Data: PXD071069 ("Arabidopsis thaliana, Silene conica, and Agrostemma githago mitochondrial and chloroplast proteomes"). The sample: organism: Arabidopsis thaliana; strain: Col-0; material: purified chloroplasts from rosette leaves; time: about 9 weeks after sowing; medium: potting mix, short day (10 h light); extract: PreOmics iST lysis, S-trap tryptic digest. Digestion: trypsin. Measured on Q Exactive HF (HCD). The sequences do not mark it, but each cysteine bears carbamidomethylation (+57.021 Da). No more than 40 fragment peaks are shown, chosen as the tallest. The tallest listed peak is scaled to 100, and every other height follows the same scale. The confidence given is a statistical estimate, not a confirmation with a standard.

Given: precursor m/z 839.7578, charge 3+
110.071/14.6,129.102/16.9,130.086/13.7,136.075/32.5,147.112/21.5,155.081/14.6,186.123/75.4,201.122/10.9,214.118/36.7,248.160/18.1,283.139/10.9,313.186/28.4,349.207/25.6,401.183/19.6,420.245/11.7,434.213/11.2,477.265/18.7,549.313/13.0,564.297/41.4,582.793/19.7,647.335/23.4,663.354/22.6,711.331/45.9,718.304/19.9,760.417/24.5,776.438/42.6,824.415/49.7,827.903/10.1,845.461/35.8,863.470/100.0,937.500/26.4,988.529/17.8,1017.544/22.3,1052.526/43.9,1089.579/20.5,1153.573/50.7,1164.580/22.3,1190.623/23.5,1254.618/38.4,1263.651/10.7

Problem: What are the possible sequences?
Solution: NVVVHNLSPGM(ox)VTTDLLM(ox)SGATTK (secure)

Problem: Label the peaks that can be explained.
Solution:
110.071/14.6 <Imm-H>,129.102/16.9 <y1-18>,130.086/13.7 <y1-17>,136.075/32.5 <?>,147.112/21.5 <y1>,155.081/14.6 <internal PG>,186.123/75.4 <a2>,201.122/10.9 <internal LS>,214.118/36.7 <b2>,248.160/18.1 <y2>,283.139/10.9 <?>,313.186/28.4 <b3>,349.207/25.6 <y3>,401.183/19.6 <internal PGM(ox)V>,420.245/11.7 <y4>,434.213/11.2 <?>,477.265/18.7 <y5>,549.313/13.0 <b5>,564.297/41.4 <y6>,582.793/19.7 <b11^2+>,647.335/23.4 <y7-64>,663.354/22.6 <b6>,711.331/45.9 <y7>,718.304/19.9 <?>,760.417/24.5 <y8-64>,776.438/42.6 <b7>,824.415/49.7 <y8>,827.903/10.1 <y16^2+>,845.461/35.8 <b8-18>,863.470/100.0 <b8>,937.500/26.4 <y9>,988.529/17.8 <y10-64>,1017.544/22.3 <b10>,1052.526/43.9 <y10>,1089.579/20.5 <y11-64>,1153.573/50.7 <y11>,1164.580/22.3 <b11>,1190.623/23.5 <y12-64>,1254.618/38.4 <y12>,1263.651/10.7 <b12>

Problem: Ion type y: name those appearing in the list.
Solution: y1, y2, y3, y4, y5, y6, y7, y8, y9, y10, y11, y12 and y16.

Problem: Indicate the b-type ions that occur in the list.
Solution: b2, b3, b5, b6, b7, b8, b10, b11 and b12.